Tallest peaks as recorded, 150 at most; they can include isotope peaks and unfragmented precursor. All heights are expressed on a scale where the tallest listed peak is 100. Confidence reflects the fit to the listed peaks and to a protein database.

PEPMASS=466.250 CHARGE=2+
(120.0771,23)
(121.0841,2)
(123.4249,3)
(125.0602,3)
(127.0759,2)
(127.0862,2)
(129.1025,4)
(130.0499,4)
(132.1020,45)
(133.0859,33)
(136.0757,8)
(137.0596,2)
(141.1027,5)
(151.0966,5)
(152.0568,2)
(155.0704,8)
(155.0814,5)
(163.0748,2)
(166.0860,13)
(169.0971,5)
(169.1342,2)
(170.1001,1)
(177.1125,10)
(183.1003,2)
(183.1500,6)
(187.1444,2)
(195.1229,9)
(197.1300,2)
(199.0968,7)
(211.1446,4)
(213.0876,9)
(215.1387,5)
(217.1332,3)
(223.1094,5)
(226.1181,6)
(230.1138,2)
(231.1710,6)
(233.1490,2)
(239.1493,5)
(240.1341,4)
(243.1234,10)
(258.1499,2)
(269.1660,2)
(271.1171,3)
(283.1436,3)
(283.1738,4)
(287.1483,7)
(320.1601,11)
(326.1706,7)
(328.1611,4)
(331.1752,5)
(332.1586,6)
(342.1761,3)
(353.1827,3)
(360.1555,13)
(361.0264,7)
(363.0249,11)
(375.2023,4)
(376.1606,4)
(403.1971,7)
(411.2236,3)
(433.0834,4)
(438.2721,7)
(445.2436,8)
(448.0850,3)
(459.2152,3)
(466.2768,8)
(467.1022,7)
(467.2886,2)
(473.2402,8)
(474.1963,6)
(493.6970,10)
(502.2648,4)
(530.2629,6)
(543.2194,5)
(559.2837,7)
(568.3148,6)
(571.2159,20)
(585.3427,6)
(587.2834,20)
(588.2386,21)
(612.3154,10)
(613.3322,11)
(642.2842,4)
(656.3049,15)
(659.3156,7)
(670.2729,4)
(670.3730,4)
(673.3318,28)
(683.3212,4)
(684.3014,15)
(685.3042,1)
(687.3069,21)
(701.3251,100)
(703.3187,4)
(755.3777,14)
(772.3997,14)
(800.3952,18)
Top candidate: LPDFGGNVL
Certainty: fairly high, 95%
Modified residues: none
Formula: C43H66N10O13
Monoisotopic mass: 930.4811 Da
Bonds covered: 7 of 8
Protein match: Protein transport protein Sec16A (SEC16A, O15027)
Protein's organism: Homo sapiens
Precursor neutral mass: 930.485 Da
Stretches of unproven order: L1-P2
Fragment ions: 132.1020 y1+, 231.1710 y2+, 211.1446 b2+, 326.1706 b3+, 473.2402 b4+, 530.2629 b5+, 587.2834 b6+, 701.3251 b7+, 800.3952 b8+, 683.3212 b7-H2O+, 684.3014 b7-NH3+, 183.1500 a2+, 445.2436 a4+, 502.2648 a5+, 673.3318 a7+, 772.3997 a8+, 328.1611 int. GGNV, 360.1555 int. PDF, 376.1606 int. FGGN, 474.1963 int. PDFGG, 588.2386 int. PDFGGN, 685.3042 b7-NH3+ M+1
Probably co-isolated: YPAAPLPGF (2+, m/z 466.75): 166.0860 y1+, 223.1094 y2+, 320.1601 y3+, 332.1586 b3+, 403.1971 b4+, 613.3322 b6+

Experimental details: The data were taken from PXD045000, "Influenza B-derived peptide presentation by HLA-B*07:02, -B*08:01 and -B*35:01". The biological material was derived from Homo sapiens. Cryomilled cell lysis, HLA-I immunoaffinity purification with W6/32, acid elution, RP-HPLC fractionation pooled into 9 pools, iRT peptides spiked; DDA LC-MS/MS on Q Exactive Plus. Experimental condition: strain: C1R.B*35:01; material: B-lymphoblastoid cells; genotype: transfected with HLA-B*35:01; treatment: uninfected; extract: HLA class I peptides immunopurified with W6/32 antibody; fraction: pool 6. Digestion protocol: none (no protease).